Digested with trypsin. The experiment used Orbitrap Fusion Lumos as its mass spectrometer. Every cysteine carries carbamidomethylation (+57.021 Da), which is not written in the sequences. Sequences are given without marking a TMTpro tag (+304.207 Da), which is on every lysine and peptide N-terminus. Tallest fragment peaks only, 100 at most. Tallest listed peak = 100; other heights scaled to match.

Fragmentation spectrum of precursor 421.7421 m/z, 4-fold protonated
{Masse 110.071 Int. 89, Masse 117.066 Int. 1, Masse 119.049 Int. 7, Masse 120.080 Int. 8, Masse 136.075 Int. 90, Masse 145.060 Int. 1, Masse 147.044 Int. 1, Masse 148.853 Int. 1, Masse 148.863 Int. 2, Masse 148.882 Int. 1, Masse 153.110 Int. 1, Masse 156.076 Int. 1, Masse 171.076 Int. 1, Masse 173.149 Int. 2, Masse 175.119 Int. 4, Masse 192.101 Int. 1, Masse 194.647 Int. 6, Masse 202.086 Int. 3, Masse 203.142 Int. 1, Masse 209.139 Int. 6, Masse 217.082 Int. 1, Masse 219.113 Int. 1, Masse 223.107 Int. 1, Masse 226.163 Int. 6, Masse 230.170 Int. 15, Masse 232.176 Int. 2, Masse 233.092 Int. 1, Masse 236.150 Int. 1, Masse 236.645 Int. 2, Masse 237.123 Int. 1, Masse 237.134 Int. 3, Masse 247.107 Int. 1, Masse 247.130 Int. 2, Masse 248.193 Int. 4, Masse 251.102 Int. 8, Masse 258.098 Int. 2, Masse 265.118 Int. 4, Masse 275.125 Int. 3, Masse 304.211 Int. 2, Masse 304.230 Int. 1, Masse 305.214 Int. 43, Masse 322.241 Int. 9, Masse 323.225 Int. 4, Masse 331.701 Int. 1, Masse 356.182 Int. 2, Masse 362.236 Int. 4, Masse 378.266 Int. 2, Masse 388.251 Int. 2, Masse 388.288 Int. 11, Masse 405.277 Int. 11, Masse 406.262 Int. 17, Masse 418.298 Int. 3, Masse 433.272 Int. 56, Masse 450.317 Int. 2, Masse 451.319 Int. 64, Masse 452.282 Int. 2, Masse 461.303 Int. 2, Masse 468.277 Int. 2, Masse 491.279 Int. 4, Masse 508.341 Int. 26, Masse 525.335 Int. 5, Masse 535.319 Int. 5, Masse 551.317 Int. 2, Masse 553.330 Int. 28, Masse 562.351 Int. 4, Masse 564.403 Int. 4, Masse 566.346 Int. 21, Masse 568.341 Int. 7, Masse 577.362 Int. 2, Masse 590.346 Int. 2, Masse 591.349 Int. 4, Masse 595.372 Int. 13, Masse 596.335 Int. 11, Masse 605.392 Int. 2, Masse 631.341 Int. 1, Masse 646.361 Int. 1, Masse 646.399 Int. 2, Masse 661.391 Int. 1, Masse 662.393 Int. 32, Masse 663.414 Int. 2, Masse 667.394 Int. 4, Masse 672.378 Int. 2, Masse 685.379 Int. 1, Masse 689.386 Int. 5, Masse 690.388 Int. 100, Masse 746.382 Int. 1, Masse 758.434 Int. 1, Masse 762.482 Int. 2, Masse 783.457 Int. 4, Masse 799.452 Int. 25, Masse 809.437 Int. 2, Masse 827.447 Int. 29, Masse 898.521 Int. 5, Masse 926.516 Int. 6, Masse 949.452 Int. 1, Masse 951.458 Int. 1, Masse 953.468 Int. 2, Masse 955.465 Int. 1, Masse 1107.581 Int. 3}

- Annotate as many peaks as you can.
  451.32: y_1+
226.16: y_1++
508.34: y_2+
595.37: y_3+
758.43: y_4+
406.26: b_1+
553.33: b_2+
690.39: b_3+
827.45: b_4+
926.52: b_5+
577.36: y_3-H2O+
631.34: y_8-NH3++
535.32: b_2-H2O+
672.38: b_3-H2O+
809.44: b_4-H2O+
378.27: a_1+
525.34: a_2+
662.39: a_3+
799.45: a_4+
898.52: a_5+
117.07: int SG-CO
145.06: int SG
209.14: int HV-CO
223.11: int YS-CO
233.09: int YS-H2O
237.13: int HV
247.13: int HH-CO
251.10: int YS
275.13: int HH
110.07: imm(H)
120.08: imm(F)
136.08: imm(Y)
305.21: tag ion

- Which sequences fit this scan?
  {"TFHHVYSGK": "99%"}

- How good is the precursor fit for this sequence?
  Taking 421.7420 as the calculated m/z, the error equals +0.2 ppm.

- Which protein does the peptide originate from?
  Nucleolar RNA helicase 2 (Ddx21, Q9JIK5), residues 288 to 296.